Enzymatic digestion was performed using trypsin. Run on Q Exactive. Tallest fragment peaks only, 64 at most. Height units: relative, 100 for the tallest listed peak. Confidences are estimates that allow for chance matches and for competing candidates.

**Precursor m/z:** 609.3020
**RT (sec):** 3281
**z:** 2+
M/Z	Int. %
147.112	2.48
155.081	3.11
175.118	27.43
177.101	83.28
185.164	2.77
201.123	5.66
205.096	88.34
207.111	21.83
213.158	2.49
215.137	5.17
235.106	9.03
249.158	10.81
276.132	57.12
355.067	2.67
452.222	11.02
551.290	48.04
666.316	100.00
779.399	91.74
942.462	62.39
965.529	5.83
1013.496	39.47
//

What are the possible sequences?
- GFAYLDVNYR	almost certain, 99%

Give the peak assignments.
175.118: y1 | 177.101: a2 | 205.096: b2 | 207.111: int(AY-CO) | 235.106: int(AY) | 276.132: b3 | 452.222: y3 | 551.290: y4 | 666.316: y5 | 779.399: y6 | 942.462: y7 | 1013.496: y8

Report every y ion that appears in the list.
y1, y3, y4, y5, y6, y7 and y8.

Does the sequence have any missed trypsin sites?
No, none.

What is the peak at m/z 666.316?
m/z 666.316 corresponds to y5, i.e. the last 5 residues (DVNYR), charge 1+.